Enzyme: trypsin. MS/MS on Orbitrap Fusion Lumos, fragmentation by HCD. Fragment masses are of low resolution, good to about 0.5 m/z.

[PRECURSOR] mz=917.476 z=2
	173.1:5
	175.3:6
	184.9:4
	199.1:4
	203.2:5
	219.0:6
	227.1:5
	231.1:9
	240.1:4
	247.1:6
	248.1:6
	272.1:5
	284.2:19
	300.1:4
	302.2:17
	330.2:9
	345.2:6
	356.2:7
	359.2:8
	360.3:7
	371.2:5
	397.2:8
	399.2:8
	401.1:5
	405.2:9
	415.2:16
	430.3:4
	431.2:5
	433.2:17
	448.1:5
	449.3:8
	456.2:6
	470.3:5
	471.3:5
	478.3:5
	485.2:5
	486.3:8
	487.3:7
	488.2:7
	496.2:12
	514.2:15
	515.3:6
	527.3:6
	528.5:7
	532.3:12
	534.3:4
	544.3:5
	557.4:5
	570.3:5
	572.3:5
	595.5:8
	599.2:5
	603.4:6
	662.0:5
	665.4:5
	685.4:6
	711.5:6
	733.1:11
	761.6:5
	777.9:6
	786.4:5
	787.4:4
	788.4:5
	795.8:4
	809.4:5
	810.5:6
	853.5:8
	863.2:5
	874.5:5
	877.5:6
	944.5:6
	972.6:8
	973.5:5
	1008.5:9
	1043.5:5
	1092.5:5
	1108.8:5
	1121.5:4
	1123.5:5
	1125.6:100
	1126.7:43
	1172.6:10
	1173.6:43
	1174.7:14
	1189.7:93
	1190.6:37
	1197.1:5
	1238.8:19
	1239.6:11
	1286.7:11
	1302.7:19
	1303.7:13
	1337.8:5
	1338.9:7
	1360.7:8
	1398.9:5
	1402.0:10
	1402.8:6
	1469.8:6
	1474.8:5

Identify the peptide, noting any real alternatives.
TTVMVIPTNEELM[+15.9949]IAR
Posterior probability: 99%

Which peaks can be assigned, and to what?
y10 (1189.7); y10 isotope (1190.6); b3-H2O (284.2); y11 (1302.7); b4 (433.2); b3 (302.2); b4-H2O (415.2); b5-H2O (514.2); y11 isotope (1303.7); b5 (532.3); y8++ (496.2); y10-NH3 (1172.6); a4 (405.2); y10++ (595.5); y3 (359.2); y7 (877.5); b5-H2O isotope (515.3); y9 (1092.5); b2 (203.2)

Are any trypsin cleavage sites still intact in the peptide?
There are none.

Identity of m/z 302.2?
Assignment for m/z 302.2: b3, i.e. the first 3 residues (TTV), charge 1+.